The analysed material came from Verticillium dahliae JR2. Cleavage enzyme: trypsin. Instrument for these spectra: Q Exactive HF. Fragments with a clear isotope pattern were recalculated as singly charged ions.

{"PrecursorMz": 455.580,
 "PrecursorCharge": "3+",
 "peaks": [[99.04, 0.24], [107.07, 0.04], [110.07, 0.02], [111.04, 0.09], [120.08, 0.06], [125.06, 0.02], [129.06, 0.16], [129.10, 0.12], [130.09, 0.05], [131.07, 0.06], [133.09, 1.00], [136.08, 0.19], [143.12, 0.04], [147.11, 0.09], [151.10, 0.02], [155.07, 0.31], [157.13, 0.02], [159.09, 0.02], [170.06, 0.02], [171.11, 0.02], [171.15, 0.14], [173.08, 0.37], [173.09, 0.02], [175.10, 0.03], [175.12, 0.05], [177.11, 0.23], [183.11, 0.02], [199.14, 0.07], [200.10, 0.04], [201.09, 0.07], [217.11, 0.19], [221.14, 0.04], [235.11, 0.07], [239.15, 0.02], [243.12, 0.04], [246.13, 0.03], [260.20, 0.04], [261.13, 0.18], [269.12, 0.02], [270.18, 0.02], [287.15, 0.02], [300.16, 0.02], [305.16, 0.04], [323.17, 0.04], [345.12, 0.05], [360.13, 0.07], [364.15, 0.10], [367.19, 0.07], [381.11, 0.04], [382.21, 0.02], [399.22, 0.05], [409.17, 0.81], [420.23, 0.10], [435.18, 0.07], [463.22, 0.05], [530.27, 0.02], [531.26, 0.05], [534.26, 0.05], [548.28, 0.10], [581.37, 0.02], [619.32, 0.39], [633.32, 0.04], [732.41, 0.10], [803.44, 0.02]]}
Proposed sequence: VVAEYAIAQC[Carbamidomethyl]LK
Conf.: 0.99
Monoisotopic mass: 1363.7170 Da
Share of listed intensity explained: 28%
Cleavages seen: 10 of 11
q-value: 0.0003
Specificity: one end was not made by the enzyme
Order taken from the database: none
Assignments: y1+ = 147.11, y2+ = 260.20, y3+ = 420.23, y4+ = 548.28, y5+ = 619.32, y6+ = 732.41, y7+ = 803.44, b2+ = 199.14, b3+ = 270.18, b4+ = 399.22, b6+ = 633.32, y1-H2O+ = 129.10, y1-NH3+ = 130.09, y4-H2O+ = 530.27, y4-NH3+ = 531.26, a2+ = 171.15, internal VAE = 300.16, internal AQC[Carbamidomethyl] = 360.13, internal AEY = 364.15, internal VAEY = 463.22, immonium Y = 136.08